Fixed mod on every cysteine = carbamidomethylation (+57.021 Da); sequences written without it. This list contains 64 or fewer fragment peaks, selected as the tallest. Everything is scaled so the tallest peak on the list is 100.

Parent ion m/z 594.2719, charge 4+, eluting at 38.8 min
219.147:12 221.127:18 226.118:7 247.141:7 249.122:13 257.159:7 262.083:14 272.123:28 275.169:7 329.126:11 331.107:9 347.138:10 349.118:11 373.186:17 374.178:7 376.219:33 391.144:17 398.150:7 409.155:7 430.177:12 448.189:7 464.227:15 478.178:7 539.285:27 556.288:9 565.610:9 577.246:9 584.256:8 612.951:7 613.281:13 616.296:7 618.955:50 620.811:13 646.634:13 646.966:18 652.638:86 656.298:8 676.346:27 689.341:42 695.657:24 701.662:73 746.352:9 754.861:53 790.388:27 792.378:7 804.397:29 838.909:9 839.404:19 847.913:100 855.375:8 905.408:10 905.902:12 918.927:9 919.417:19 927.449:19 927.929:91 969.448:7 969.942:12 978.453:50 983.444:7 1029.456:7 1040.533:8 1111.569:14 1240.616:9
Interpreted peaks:
226.118: y5+++
272.123: b3
331.107: int. TCS-H2O
347.138: int. CSV
349.118: int. TCS
376.219: y3
391.144: int. FTC-H2O
398.150: int. MHE
409.155: int. FTC
448.189: int. TCSV
464.227: y7++
478.178: int. CSVM
539.285: y4
556.288: y9++
565.610: y14+++
618.955: y15+++
620.811: y10++
652.638: y16+++
676.346: y5
689.341: y11++
701.662: y17+++
746.352: y12-NH3++
754.861: y12++
790.388: y6
804.397: y13++
838.909: y14-H2O++
839.404: y14-NH3++
847.913: y14++
918.927: y15-H2O++
919.417: y15-NH3++
927.449: y7
927.929: y15++
969.448: y16-H2O++
969.942: y16-NH3++
978.453: y16++
1040.533: y8
1111.569: y9
1240.616: y10
Putative peptide: GDVFTCSVMHEALHNHYTQK
Posterior probability: 99%
Calculated mass: 2373.0630 Da
Error: -1.9 ppm
Intensity explained: 78%
Cleavages seen: 15 of 19
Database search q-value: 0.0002
Residues whose order the peaks leave open: G1-V3, T18-K20

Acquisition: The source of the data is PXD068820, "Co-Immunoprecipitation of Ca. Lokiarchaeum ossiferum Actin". Sample from Candidatus Lokiarchaeum ossiferum. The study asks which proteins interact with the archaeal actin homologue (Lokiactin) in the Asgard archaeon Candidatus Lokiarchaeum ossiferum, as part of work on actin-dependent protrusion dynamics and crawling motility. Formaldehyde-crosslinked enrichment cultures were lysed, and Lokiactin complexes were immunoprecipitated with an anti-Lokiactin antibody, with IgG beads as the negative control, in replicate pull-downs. Experimental condition: material: formaldehyde-crosslinked cell lysate; treatment: anti-Lokiactin antibody pull-down; extract: immunoprecipitation, on-bead digest. The digestion used trypsin. Spectra were acquired on timsTOF HT.